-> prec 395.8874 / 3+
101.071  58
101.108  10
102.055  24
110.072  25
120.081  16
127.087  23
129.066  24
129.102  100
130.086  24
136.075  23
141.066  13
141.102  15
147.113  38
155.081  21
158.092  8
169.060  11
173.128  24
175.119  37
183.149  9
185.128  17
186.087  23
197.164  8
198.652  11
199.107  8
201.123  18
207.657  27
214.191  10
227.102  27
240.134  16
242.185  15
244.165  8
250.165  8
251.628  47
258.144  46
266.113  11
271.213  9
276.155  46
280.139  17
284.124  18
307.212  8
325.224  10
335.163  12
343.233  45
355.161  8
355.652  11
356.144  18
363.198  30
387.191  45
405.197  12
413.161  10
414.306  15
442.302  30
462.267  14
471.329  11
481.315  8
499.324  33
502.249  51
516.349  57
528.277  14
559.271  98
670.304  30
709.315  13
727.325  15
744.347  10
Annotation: 147.113 is y(1) +K, 276.155 is y(2) +E, 405.197 is y(3) +E, 502.249 is y(4) +P, 251.628 is y(4)(2+), 559.271 is y(5) +G, 280.139 is y(5)(2+), 744.347 is y(7) +GQ, 242.185 is b(2) +KI, 343.233 is b(3) +T, 442.302 is b(4) +V, 499.324 is b(5) +G, 250.165 is b(5)(2+), 129.102 is y(1)-H2O, 130.086 is y(1)-NH3, 258.144 is y(2)-H2O, 387.191 is y(3)-H2O, 670.304 is y(6)-NH3, 335.163 is y(6)-H2O(2+), 727.325 is y(7)-NH3, 325.224 is b(3)-H2O, 481.315 is b(5)-H2O, 101.108 is a(1), 214.191 is a(2), 414.306 is a(4), 471.329 is a(5), 127.087 is int GP-CO, 155.081 is int GP, 158.092 is int GQ-CO, 173.128 is int TV-CO, 186.087 is int GQ, 199.107 is int PE-CO, 201.123 is int TV, 227.102 is int PE, 266.113 is int GPE-H2O, 284.124 is int GPE, 356.144 is int PEE, 101.071 is Imm-Q, 102.055 is Imm-E
Leading candidate: KITVGQGPEEK
Estimated confidence: 0.99
Mods: none
Formula: C51H88N14O18
Theoretical neutral mass: 1184.6401 Da
Share of listed intensity explained: 71%
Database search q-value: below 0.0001
Protein: formate--tetrahydrofolate ligase (Mp_7g15390, A0AAF6BZV5)
Measured neutral mass: 1184.640 Da
Order not fixed by the main ion series: K1-I2

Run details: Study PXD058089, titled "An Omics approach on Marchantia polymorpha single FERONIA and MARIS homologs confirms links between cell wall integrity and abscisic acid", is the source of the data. The sample was sourced from Marchantia polymorpha. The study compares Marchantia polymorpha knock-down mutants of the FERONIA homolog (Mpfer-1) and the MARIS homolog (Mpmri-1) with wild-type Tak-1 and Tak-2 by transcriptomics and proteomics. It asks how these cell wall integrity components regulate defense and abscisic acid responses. Sample conditions: run type: fraction series; material: thallus with rhizoids; pooled conditions: Tak-1, Tak-2, Mpfer-1, Mpmri-1; extract: strong cation exchange fractionation; fraction: SCX fraction 8. Peptides were produced with trypsin as the protease. The measurements used Q Exactive Plus as the mass spectrometer and HCD for fragmentation.